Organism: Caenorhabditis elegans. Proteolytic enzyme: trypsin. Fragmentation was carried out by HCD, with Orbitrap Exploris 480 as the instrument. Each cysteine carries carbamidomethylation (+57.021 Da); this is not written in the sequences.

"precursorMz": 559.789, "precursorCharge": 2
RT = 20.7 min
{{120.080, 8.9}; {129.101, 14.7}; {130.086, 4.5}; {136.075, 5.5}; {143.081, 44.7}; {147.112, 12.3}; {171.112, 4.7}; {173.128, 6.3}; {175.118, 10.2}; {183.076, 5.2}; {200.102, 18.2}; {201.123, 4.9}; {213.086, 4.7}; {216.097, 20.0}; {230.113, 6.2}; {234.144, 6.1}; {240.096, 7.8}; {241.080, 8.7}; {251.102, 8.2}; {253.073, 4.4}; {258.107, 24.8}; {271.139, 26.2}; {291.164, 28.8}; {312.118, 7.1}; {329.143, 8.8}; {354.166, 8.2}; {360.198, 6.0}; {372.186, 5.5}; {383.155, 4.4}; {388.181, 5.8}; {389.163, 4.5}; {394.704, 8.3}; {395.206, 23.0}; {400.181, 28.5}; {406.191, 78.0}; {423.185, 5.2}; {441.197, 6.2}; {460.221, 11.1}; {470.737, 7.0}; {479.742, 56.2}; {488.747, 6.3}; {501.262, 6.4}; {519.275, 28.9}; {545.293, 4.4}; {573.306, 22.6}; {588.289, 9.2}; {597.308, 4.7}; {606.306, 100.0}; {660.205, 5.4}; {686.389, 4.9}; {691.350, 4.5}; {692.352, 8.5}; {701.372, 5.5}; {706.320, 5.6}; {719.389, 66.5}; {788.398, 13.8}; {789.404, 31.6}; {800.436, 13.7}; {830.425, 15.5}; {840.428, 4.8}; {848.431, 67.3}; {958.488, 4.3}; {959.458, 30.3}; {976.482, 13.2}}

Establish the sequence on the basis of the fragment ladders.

The precursor sits at m/z 559.789 with charge 2+, so the neutral mass is 1117.563 Da.

y series (read from the C-terminus; start 19.018, water plus a proton):
y1 147.112: +128.094 = K
y2 234.144: +87.032 = S
y3 291.164: +57.020 = G
y4 406.191: +115.027 = tentatively D
y5 519.275: +113.084 = L/I
y6 606.306: +87.031 = S
y7 719.389: +113.083 = L/I
y8 848.431: +129.042 = E
y9 976.482: +128.051 = Q
Remaining mass between the last y ion and MH+: 142.09 = tentatively A + A

Start at 1.007 (a proton) and follow the b series from the N-terminus:
b2 143.081: +142.074 = tentatively A + A
b3 271.139: +128.058 = Q
b4 400.181: +129.042 = E

Result: [142.074 Da]QELSL[115.027 Da]GSK, incomplete where a mass is shown. L stands for leucine or isoleucine, which have the same mass.

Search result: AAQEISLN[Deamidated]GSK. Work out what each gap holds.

Gap 142.074 -> AA (142.074)
Gap 115.027 -> N[Deamidated] (115.027)
Total: 1117.562 Da calculated, 1117.563 Da from the precursor.

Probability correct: 0.99
Interpreted peaks: y(1)-H2O = 129.101; y(1)-NH3 = 130.086; b(2) = 143.081; y(1) = 147.112; internal IS-CO = 173.128; internal AQ = 200.102; internal IS = 201.123; internal QE-CO = 230.113; y(2) = 234.144; internal QE-H2O = 240.096; internal QE = 258.107; b(3) = 271.139; y(3) = 291.164; internal AQE = 329.143; y(7)(2+) = 360.198; a(4) = 372.186; b(4)-NH3 = 383.155; y(4)-H2O = 388.181; y(4)-NH3 = 389.163; b(4) = 400.181; y(4) = 406.191; y(9)-H2O(2+) = 479.742; y(9)(2+) = 488.747; y(5)-H2O = 501.262; y(5) = 519.275; y(6)-H2O = 588.289; y(6) = 606.306; y(7)-H2O = 701.372; y(7) = 719.389; y(8)-H2O = 830.425; y(8) = 848.431; y(9)-NH3 = 959.458; y(9) = 976.482